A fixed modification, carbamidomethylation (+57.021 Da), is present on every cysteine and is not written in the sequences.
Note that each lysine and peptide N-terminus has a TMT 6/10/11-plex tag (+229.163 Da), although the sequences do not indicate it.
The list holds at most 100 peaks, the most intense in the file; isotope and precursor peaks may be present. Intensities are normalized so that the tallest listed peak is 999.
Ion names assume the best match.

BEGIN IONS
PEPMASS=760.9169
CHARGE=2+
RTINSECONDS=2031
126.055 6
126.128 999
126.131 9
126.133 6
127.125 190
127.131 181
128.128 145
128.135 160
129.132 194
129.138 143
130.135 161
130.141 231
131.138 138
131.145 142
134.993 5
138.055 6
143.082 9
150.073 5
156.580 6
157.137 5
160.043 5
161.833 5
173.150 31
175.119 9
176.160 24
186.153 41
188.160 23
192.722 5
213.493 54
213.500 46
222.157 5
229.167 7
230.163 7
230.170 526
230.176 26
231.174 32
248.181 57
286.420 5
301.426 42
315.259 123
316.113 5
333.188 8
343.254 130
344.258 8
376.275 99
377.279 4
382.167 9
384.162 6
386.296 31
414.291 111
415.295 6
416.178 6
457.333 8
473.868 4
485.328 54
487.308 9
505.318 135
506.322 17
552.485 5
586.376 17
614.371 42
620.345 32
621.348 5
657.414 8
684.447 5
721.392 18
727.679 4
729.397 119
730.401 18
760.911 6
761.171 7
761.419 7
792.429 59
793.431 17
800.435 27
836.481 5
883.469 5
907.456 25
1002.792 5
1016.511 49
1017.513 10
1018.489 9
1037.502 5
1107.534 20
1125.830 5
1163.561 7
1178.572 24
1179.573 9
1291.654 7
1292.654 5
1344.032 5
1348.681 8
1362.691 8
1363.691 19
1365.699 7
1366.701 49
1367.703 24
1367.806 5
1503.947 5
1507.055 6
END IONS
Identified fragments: 126.128 -> reporter ion; 126.131 -> reporter ion; 126.133 -> reporter ion; 127.125 -> reporter ion; 127.131 -> reporter ion; 128.128 -> reporter ion; 128.135 -> reporter ion; 129.132 -> reporter ion; 129.138 -> reporter ion; 130.135 -> reporter ion; 130.141 -> reporter ion; 131.138 -> reporter ion; 131.145 -> reporter ion; 143.082 -> int AA; 230.170 -> intact tag; 231.174 -> intact tag isotope; 315.259 -> a(1); 316.113 -> int AED; 343.254 -> b(1); 344.258 -> b(1) isotope; 376.275 -> y(1); 377.279 -> y(1) isotope; 386.296 -> a(2); 414.291 -> b(2); 415.295 -> b(2) isotope; 457.333 -> a(3); 485.328 -> b(3); 487.308 -> y(2)-H2O; 505.318 -> y(2); 506.322 -> y(2) isotope; 586.376 -> a(4); 614.371 -> b(4); 620.345 -> y(3); 621.348 -> y(3) isotope; 721.392 -> y(4); 729.397 -> b(5); 730.401 -> b(5) isotope; 760.911 -> precursor++; 761.419 -> precursor++ isotope; 792.429 -> y(5); 793.431 -> y(5) isotope; 800.435 -> b(6); 883.469 -> b(7)-H2O; 907.456 -> y(6); 1016.511 -> b(8); 1017.513 -> b(8) isotope; 1018.489 -> y(7)-H2O; 1107.534 -> y(8); 1178.572 -> y(9); 1179.573 -> y(9) isotope
Rank 1: LAAEDATN[Deamidated]EK
Assignment confidence: 99%
Modifications: deamidation on N8 | Elemental formula: C59[13C]8H111N13[15N]2O24 | Mass error: +3.7 ppm | Matched intensity: 87% | Bonds covered: 9 of 9 | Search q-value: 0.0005 | Order not shown by the fragments: none

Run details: The sample under study is from Mus musculus. Conditions of this sample: run type: fraction series; material: hippocampus; time: 12 months of age; extract: RIPA-insoluble fraction (8 M urea, 2% SDS); tmt mix: wild type and N40K transgenic; fraction: 25. Digest: trypsin. Acquired on Q Exactive HF with HCD.